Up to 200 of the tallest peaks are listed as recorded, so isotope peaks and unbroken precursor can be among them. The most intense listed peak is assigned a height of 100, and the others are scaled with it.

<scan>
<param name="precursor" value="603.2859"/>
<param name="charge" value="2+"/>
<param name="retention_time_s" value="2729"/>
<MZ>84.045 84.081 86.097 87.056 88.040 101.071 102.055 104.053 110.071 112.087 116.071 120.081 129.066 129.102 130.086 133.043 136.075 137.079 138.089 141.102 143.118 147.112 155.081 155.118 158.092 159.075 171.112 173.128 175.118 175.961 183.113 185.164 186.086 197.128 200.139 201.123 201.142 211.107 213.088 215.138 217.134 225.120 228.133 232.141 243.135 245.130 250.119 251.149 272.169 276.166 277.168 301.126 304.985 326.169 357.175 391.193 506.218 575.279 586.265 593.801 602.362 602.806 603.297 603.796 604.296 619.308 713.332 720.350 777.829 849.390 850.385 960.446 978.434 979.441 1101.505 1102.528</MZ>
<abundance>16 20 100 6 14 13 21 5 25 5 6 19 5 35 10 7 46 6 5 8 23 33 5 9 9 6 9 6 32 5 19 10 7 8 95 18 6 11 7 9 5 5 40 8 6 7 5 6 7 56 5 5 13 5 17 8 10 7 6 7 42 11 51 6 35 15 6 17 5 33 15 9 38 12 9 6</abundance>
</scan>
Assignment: NLEETIDDTR (prob. 99%)
Theoretical neutral mass: 1204.5572 Da | Precursor error: +0.1 ppm | Bonds covered: 8 of 9 | Measured neutral mass: 1204.557 Da
Annotation: 86.097 imm(L/I); 200.139 a2; 276.166 y2; 228.133 b2; 978.434 y8; 849.390 y7; 175.118 y1; 102.055 imm(E); 720.350 y6; 357.175 b3; 84.045 imm(E-H2O); 619.308 y5; 88.040 imm(D); 979.441 y8+i; 211.107 b2-NH3; 506.218 y4; 215.138 internal TI; 158.092 y1-NH3; 391.193 y3; 197.128 internal TI-H2O; 87.056 a1; 201.142 a2+i; 243.135 internal LE; 112.087 imm(R-NH3); 277.168 y2+i; 225.120 internal LE-H2O

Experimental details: The protein sample was treated with trypsin for digestion. The spectra come from Q Exactive HF-X, and fragmentation was by HCD.